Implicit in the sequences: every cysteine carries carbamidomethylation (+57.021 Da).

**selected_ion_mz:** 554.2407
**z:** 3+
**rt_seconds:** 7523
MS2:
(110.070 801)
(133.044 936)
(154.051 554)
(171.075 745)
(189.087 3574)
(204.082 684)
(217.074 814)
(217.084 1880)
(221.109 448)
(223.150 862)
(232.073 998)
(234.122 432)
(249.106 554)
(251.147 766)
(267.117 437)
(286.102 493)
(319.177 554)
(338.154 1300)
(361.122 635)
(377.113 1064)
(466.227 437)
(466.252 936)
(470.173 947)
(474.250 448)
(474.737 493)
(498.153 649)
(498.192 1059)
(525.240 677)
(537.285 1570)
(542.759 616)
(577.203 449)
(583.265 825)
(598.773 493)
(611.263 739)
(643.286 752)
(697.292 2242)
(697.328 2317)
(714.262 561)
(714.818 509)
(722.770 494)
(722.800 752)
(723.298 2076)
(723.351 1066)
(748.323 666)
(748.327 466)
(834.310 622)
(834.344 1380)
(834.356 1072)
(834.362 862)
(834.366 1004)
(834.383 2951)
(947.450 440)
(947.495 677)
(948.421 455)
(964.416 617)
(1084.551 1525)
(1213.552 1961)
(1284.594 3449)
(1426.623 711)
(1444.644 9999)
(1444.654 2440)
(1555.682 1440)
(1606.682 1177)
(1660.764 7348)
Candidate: SECAEHIHCAFSGR
Est. probability: 0.99
Could also be: nothing close
Modified residues: only the fixed ones | Error: +7.3 ppm | Cleavages seen: 11 of 13 | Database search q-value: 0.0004 | Precursor neutral mass: 1659.700 Da
Fragment assignments:
- 319.177: y3
- 466.252: y4
- 537.285: y5
- 697.292: y6
- 834.366: y7
- 947.450: y8
- 474.250: y8++
- 1084.551: y9
- 542.759: y9++
- 1213.552: y10
- 1284.594: y11
- 1444.644: y12
- 722.800: y12++
- 525.240: y13+++
- 217.084: b2
- 377.113: b3
- 577.203: b5
- 714.262: b6
- 964.416: b8
- 598.773: y10-NH3++
- 1426.623: y12-H2O
- 1555.682: y13-H2O
- 189.087: a2
- 204.082: int(CA-CO)
- 232.073: int(CA)
- 267.117: int(EH)
- 338.154: int(AEH)
- 361.122: int(ECA)
- 110.070: Imm-H
- 133.044: Imm-C(cam)

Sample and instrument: Sample species: Xenopus laevis. Peptides were generated by digestion with trypsin.